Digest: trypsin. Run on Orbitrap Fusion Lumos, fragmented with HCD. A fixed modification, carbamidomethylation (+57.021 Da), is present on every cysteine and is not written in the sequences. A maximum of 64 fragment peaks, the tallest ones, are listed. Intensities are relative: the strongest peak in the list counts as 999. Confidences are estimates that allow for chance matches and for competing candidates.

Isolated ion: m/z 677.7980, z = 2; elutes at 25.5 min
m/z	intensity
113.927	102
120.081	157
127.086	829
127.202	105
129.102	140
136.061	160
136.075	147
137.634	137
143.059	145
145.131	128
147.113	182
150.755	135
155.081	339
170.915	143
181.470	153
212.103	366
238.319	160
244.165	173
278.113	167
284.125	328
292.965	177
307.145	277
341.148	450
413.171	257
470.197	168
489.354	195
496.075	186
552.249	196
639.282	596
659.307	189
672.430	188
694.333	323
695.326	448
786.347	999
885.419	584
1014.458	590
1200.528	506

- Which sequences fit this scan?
  GPGEEVFSGSTCK
How sure: near certain, 99%

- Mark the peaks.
  y1: 147.11
y2: 307.15
y5: 552.25
y6: 639.28
y7: 786.35
y8: 885.42
y9: 1014.46
y11: 1200.53
b2: 155.08
b3: 212.10
b4: 341.15
b5: 470.20
y1-H2O: 129.10
a2: 127.09
PGE internal: 284.13
PGEE internal: 413.17
PGEEVF internal: 659.31
imm(F): 120.08